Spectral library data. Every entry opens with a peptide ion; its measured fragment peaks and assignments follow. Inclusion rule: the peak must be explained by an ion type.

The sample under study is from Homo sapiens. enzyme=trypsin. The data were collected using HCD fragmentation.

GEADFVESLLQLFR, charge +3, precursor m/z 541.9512
101.072 | 4 [immonium Q] / 102.056 | 22 [immonium E]
120.081 | 69 [immonium F] / 158.093 | 3 [y1-NH3]
159.077 | 41 [a2] / 173.129 | 9 [int SL-CO]
175.120 | 38 [y1] / 187.072 | 47 [b2]
201.124 | 8 [int SL] / 219.150 | 14 [int FV-CO]
229.119 | 4 [int VE] / 235.109 | 11 [int DF-CO]
242.151 | 12 [int LQ] / 247.145 | 9 [int FV]
258.110 | 11 [b3] / 263.103 | 8 [int DF]
305.162 | 11 [y2-NH3] / 316.116 | 3 [int EAD]
322.189 | 35 [y2] / 334.141 | 22 [int ADF]
338.710 | 2 [y5 2+] / 355.126 | 3 [b4-H2O]
355.235 | 2 [int LLQ] / 362.172 | 7 [int DFV]
373.136 | 7 [b4] / 376.190 | 4 [int FVE]
433.210 | 8 [int ADFV] / 435.273 | 54 [y3]
491.219 | 2 [int DFVE] / 492.212 | 7 [a5]
520.206 | 9 [b5] / 545.322 | 4 [y4-H2O]
546.303 | 13 [y4-NH3] / 563.332 | 100 [y4]
619.273 | 4 [b6] / 676.416 | 86 [y5]
748.318 | 4 [b7] / 789.498 | 13 [y6]
817.341 | 4 [b8-H2O] / 835.350 | 3 [b8]
876.534 | 40 [y7] / 987.564 | 9 [y8-H2O]
1005.575 | 31 [y8] / 1104.640 | 3 [y9]
Estimated probability: 99%

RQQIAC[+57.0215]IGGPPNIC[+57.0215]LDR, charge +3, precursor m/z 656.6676
101.071 | 5 [immonium Q] / 127.087 | 11 [int GP-CO]
133.043 | 20 [immonium C(cam)] / 143.118 | 33 [int IG-CO]
155.082 | 8 [int GP] / 171.113 | 23 [int IG]
175.119 | 26 [y1] / 212.103 | 7 [int PN]
228.135 | 5 [int NI] / 263.658 | 5 [b4 2+]
273.120 | 4 [y2-NH3] / 290.146 | 6 [y2]
299.177 | 11 [b5 2+] / 309.156 | 4 [int PPN]
325.188 | 13 [int PNI] / 379.193 | 7 [b6 2+]
403.231 | 5 [y3] / 413.226 | 11 [b3]
444.224 | 18 [y7 2+] / 492.751 | 90 [b9 2+]
498.315 | 6 [a4] / 526.310 | 14 [b4]
563.260 | 19 [y4] / 597.347 | 43 [b5]
650.666 | 6 [parent-H2O 3+] / 676.346 | 10 [y5]
729.383 | 7 [a6] / 757.378 | 51 [b6]
790.389 | 12 [y6] / 887.441 | 75 [y7]
927.483 | 20 [b8] / 956.510 | 14 [a9]
967.471 | 5 [b9-NH3] / 984.501 | 100 [b9]
1041.516 | 19 [y9] / 1098.537 | 53 [y10]
1211.617 | 7 [y11]
Estimated probability: 99%